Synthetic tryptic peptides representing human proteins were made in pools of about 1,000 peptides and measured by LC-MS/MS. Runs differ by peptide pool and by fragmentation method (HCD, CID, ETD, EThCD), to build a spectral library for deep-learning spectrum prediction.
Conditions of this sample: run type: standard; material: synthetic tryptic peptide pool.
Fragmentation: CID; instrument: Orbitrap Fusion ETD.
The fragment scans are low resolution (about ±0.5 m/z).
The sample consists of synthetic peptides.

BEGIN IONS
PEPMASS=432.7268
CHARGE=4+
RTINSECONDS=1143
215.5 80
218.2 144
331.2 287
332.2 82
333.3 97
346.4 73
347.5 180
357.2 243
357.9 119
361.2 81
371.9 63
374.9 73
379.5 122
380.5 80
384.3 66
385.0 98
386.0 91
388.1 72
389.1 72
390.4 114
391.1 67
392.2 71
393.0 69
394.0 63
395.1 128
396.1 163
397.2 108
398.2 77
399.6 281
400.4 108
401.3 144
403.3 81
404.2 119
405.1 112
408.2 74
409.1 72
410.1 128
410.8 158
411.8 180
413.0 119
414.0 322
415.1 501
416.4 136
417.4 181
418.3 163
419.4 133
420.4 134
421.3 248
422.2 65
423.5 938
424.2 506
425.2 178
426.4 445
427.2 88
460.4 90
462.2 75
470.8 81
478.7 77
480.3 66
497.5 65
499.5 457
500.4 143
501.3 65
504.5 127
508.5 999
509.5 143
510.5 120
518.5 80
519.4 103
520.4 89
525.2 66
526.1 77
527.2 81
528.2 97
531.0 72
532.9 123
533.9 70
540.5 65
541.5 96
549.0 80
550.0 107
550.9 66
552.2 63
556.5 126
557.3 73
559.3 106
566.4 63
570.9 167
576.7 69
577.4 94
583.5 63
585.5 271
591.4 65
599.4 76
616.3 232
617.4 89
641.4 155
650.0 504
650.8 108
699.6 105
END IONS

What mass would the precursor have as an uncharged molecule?
Computed: 1726.878 Da. Method: (m/z − 1.00728) × 4.

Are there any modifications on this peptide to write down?
No, nothing to report.

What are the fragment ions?
- 218.2: y2
- 331.2: y3
- 559.3: y5
- 616.3: y6
- 421.3: y9(2+)
- 508.5: b11(2+)
- 585.5: b13(2+)
- 650.0: b14(2+)
- 699.6: b15(2+)
- 617.4: y6 M+1

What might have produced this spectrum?
QAHEAAHAAAGPGEVLAK
Est. probability: 99%